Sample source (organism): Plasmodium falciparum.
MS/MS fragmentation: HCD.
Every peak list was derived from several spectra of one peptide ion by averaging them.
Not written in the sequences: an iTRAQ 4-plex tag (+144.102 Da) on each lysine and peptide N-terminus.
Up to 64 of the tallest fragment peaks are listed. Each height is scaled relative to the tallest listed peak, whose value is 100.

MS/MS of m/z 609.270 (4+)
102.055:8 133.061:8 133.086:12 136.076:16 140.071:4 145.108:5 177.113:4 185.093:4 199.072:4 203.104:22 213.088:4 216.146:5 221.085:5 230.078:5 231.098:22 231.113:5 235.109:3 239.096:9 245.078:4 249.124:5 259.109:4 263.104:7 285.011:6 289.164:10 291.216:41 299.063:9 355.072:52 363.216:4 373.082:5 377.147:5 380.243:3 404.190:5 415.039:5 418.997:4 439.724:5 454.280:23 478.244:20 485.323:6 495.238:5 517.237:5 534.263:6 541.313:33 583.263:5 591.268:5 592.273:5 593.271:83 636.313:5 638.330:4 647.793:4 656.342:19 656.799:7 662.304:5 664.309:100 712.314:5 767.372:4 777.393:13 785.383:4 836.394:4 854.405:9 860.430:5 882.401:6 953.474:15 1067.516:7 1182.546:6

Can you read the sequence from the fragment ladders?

The neutral mass of the precursor (m/z 609.270, 4+) is 2433.051 Da.

y ladder, starting at 19.018 for water plus a proton, read from the C-terminus:
y1 291.216: +272.198 = K(+144.10)
y2 454.280: +163.064 = Y
y3 541.313: +87.033 = S
y4 656.342: +115.029 = D
y5 785.383: +129.041 = E
Difference between MH+ and the last y ion: 1648.68 = a gap, not read here

b series | from N-terminus | start H+ (1.007):
b1 216.146: +215.139 = A with the terminal +144.10
b2 363.216: +147.070 = F
b3 478.244: +115.028 = D
b4 593.271: +115.027 = D
b5 664.309: +71.038 = A
b6 777.393: +113.084 = L/I

From b 777.393, y 785.383 and the neutral mass: 872.29 = a gap, not read here

Combined: AFDDAL<872.29>EDSYK. These steps give only the mass of each gap. L stands for leucine or isoleucine, which have the same mass.

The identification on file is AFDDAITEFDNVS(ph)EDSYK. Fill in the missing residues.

872.29: TEFDNVS(ph), 872.295 by calculation
The whole peptide comes to 2433.050 Da, against 2433.051 measured.

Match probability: 98%
Peak annotations:
| m/z | ion |
|---|---|
| 102.06 | immonium E |
| 136.08 | immonium Y |
| 145.11 | tag ion |
| 203.10 | int. TE-CO |
| 213.09 | int. TE-H2O |
| 216.15 | b1 |
| 230.08 | int. DN |
| 231.10 | int. TE |
| 235.11 | int. FD-CO |
| 245.08 | int. ED |
| 263.10 | int. FD |
| 291.22 | y1 |
| 363.22 | b2 |
| 377.15 | int. FDN |
| 454.28 | y2 |
| 478.24 | b3 |
| 534.26 | y8-H3PO4++ |
| 541.31 | y3 |
| 593.27 | b4 |
| 636.31 | a5 |
| 638.33 | y4-H2O |
| 656.34 | y4 |
| 664.31 | b5 |
| 767.37 | y5-H2O |
| 777.39 | b6 |
| 785.38 | y5 |
| 854.41 | y6-H3PO4 |
| 860.43 | b7-H2O |
| 953.47 | y7-H3PO4 |
| 1067.52 | y8-H3PO4 |
| 1182.55 | y9-H3PO4 |